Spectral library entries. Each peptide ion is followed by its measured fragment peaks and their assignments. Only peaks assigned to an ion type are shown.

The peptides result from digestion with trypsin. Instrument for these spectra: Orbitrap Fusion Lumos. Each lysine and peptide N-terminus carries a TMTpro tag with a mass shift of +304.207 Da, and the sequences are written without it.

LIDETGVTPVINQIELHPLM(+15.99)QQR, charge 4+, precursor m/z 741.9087
418.299; 79 (b1)
531.382; 71 (b2)
578.269; 28 (y4)
646.412; 72 (b3)
724.407; 63 (y6-CH4SO)
775.454; 70 (b4)
788.405; 79 (y6)
861.469; 33 (y7-CH4SO)
876.498; 36 (b5)
916.506; 71 (y15++)
925.466; 42 (y7)
933.521; 100 (b6)
1032.594; 36 (b7)
1167.596; 48 (y9)
Match probability: 0.99

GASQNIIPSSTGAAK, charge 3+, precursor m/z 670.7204
305.214; 24 (cleaved tag)
433.273; 22 (b2)
451.320; 53 (y1)
511.795; 20 (y8++)
520.307; 14 (b3)
522.357; 39 (y2)
648.363; 30 (b4)
650.416; 32 (y4)
745.927; 17 (y12++)
751.466; 13 (y5)
762.406; 100 (b5)
838.496; 13 (y6)
847.496; 13 (a6)
875.490; 66 (b6)
988.571; 31 (b7)
1022.580; 53 (y8)
Match probability: 0.99